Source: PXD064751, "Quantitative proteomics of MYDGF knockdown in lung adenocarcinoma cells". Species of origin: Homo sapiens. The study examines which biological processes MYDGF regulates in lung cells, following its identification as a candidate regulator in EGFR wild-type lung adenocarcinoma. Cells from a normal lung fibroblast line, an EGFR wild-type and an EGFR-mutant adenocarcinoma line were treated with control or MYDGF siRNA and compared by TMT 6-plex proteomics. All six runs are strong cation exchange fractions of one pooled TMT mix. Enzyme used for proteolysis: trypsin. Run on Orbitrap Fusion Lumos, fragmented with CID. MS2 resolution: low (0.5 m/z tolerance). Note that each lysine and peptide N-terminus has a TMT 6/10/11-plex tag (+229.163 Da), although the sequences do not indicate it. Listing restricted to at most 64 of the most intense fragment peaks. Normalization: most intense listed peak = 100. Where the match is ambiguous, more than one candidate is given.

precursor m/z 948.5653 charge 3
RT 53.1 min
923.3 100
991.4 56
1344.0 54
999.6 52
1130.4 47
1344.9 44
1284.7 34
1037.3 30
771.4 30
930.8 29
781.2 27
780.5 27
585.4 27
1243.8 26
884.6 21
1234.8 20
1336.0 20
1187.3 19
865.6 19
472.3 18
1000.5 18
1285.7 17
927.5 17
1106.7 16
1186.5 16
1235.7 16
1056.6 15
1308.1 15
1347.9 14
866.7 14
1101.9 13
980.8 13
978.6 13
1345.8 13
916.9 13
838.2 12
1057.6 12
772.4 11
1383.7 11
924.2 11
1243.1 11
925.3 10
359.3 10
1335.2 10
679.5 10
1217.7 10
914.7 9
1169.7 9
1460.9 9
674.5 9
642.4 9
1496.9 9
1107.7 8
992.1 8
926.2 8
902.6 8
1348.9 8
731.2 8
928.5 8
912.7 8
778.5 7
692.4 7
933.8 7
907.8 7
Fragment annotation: 679.5: y3, 778.5: y4, 865.6: y5, 978.6: y6, 1106.7: y7, 1234.8: y8, 1347.9: y9, 674.5: y9^2, 1460.9: y10, 731.2: y10^2, 780.5: y11^2, 838.2: y12^2, 923.3: y14^2, 980.8: y15^2, 1037.3: y16^2, 1101.9: y17^2, 1130.4: y18^2, 1243.1: y20^2, 359.3: b1, 472.3: b2, 585.4: b3, 642.4: b4, 771.4: b5, 884.6: b6, 999.6: b7, 1056.6: b8, 1169.7: b9, 1284.7: b10, 1383.7: b11, 692.4: b11^2, 1496.9: b12, 933.8: b15^2, 1335.2: b20^2, 1217.7: y8-NH3, 772.4: b5 isotope, 866.7: y5 isotope, 1000.5: b7 isotope, 1057.6: b8 isotope, 1107.7: y7 isotope, 1235.7: y8 isotope, 1285.7: b10 isotope, 1348.9: y9 isotope
Best match: ELLGELDGIDVLLQQLSVFKR
Conf.: 99%
Alternatives: none
Elemental formula: C124[13C]8H221N29[15N]2O37 | Monoisotopic mass: 2842.6574 Da | Intensity explained: 64% | Observed mass: 2842.674 Da